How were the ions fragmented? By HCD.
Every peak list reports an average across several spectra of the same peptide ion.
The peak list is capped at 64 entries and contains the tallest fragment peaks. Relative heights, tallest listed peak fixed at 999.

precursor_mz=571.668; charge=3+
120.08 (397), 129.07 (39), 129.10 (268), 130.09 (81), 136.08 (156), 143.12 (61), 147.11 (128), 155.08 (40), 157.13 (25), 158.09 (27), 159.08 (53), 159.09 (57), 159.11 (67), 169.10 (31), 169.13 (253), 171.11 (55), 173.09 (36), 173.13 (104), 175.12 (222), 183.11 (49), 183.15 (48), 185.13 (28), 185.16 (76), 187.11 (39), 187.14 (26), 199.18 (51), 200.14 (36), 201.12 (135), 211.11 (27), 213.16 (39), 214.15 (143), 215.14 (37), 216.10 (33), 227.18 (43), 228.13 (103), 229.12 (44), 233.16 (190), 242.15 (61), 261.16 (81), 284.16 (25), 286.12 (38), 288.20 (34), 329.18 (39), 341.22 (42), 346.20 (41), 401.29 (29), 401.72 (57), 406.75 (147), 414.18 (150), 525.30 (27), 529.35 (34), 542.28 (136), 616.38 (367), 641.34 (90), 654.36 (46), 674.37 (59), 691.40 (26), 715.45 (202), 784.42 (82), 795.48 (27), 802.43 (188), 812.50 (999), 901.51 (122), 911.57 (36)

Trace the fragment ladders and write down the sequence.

From precursor m/z 571.668 and charge 3+, the neutral mass comes to 1711.982 Da.

We read the y series from the C-terminus, starting from water plus a proton (19.018):
y1 175.12: +156.10 = R
y2 288.20: +113.08 = L/I
y3 401.29: +113.09 = L/I
y4 529.35: +128.06 = Q
y5 616.38: +87.03 = S
y6 715.45: +99.07 = V
y7 812.50: +97.05 = P
y8 911.57: +99.07 = V
From the last y ion up to MH+: 801.42 = an unresolved gap

Series: b; read from: N-terminus; start: a proton (1.007):
b2 261.16: +260.15 = a gap that fits F + L/I (order open)
b(n) 674.37: +413.21 = an unresolved gap
b(n) 802.43: +128.06 = Q

The steps fix (260.15 Da)(413.21 Da)QVPVSQLLR, where a mass stands for residues that they leave open. L stands for leucine or isoleucine, which have the same mass.

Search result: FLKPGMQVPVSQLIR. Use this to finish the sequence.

- FL: calculated 260.152, observed 260.15
- KPGM: calculated 413.210, observed 413.21
Total: 1711.981 Da calculated, 1711.982 Da from the precursor.

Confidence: secure
Fragment matches:
mz,ion
812.50,y7
120.08,imm. F
616.38,y5
175.12,y1
715.45,y6
233.16,a2
802.43,b7
414.18,internal-PGMQ
406.75,y7^2+
214.15,internal-QL-28
228.13,internal-QV
784.42,b7-18
261.16,b2
159.11,internal-VS-28
242.15,internal-QL
674.37,b6
401.72,b7^2+
199.18,internal-LI-28
654.36,y12-17^2+
227.18,internal-LI
155.08,internal-PG
187.11,internal-VS
329.18,internal-SQL
286.12,internal-PGM
911.57,y8
200.14,internal-QV-28
288.20,y2
529.35,y4
216.10,internal-SQ
169.10,internal-VS-18
401.29,y3
158.09,y1-17
525.30,internal-PVSQL
795.48,y7-17
284.16,internal-PVS